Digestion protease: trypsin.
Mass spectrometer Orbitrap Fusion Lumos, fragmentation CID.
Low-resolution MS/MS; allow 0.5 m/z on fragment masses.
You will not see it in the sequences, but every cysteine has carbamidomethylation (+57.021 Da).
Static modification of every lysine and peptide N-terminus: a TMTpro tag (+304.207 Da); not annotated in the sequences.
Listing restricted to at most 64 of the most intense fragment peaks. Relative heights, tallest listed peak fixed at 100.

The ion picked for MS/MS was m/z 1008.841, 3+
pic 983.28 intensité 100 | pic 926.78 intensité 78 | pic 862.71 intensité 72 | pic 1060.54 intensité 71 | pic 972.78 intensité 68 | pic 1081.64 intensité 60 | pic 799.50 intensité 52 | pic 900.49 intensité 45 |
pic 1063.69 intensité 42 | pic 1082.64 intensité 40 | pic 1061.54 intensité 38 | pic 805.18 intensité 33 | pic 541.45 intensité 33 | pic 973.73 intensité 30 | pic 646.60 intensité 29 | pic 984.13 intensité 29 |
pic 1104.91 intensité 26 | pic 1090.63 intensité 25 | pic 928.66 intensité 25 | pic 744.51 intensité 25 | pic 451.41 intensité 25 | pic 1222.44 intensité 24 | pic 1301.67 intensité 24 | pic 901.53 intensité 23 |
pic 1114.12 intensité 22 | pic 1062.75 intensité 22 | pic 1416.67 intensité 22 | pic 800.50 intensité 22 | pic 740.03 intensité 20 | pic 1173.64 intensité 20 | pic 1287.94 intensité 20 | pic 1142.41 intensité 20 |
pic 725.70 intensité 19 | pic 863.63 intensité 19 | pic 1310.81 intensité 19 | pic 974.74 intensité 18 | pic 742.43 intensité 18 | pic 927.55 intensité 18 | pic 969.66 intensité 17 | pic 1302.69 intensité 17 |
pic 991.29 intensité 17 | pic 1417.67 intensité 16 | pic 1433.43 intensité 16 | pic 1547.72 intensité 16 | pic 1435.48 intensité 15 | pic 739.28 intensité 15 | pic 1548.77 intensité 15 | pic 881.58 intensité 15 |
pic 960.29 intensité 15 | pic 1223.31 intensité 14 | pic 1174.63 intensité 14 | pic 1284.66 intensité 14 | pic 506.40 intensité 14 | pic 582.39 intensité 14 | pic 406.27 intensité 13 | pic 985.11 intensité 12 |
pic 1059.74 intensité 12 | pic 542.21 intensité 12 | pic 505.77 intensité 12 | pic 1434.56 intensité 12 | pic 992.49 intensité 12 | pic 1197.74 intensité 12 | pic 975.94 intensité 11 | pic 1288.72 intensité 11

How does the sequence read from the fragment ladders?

The precursor at m/z 1008.841 with charge 3+ has a neutral mass of 3023.501 Da.

y ladder as read from the C-terminus, with water plus a proton (19.018) as the base:
y1 451.41: +432.39 = K(+304.21)
y2 582.39: +130.98 = M
y3 742.43: +160.04 = C(+57.02)
y4 799.50: +57.07 = G
y5 900.49: +100.99 = T
y6 1060.54: +160.05 = C(+57.02)
y7 1173.64: +113.10 = L/I
y8 1301.67: +128.03 = Q
y9 1416.67: +115.00 = D
y10 1547.72: +131.05 = M
From the final y ion to the full peptide (MH+): 1476.79 = a gap (residues unknown)

b series, read from the N-terminus, beginning at a proton (1.007):
b1 406.27: +405.26 = T with the terminal +304.21
b? 744.51: +338.24 = a gap (residues unknown)
b? 881.58: +137.07 = H
b? 1081.64: +200.06 = maybe A + E, or L/I + S, or T + V; order not shown

Given the precursor mass, the b ion at 1081.64 and the y ion at 1547.72 break bonds that are 396.16 apart: a gap (residues unknown)

Putting the steps together: T(338.24 Da)H(200.06 Da)(396.16 Da)MDQLCTGCMK. This is not a full sequence. Leu and Ile weigh the same, so both are written L.

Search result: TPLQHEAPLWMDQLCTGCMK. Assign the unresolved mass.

PLQ weighs 338.195, for the gap of 338.24.
EA weighs 200.080, for the gap of 200.06.
PLW weighs 396.216, for the gap of 396.16.
Calculated mass 3023.499 Da; observed 3023.501 Da.

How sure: 0.99
Marked peaks:
m/z 451.41: y1
m/z 582.39: y2
m/z 742.43: y3
m/z 799.50: y4
m/z 900.49: y5
m/z 1060.54: y6
m/z 1173.64: y7
m/z 1301.67: y8
m/z 1416.67: y9
m/z 1547.72: y10
m/z 972.78: y13++
m/z 406.27: b1
m/z 744.51: b4
m/z 881.58: b5
m/z 505.77: b6++
m/z 1081.64: b7
m/z 541.45: b7++
m/z 646.60: b9++
m/z 805.18: b11++
m/z 862.71: b12++
m/z 926.78: b13++
m/z 983.28: b14++
m/z 1142.41: b17++
m/z 1222.44: b18++
m/z 1287.94: b19++
m/z 1284.66: y8-NH3
m/z 800.50: y4 isotope
m/z 901.53: y5 isotope
m/z 1061.54: y6 isotope
m/z 1082.64: b7 isotope
m/z 1174.63: y7 isotope
m/z 1302.69: y8 isotope
m/z 1417.67: y9 isotope
m/z 1548.77: y10 isotope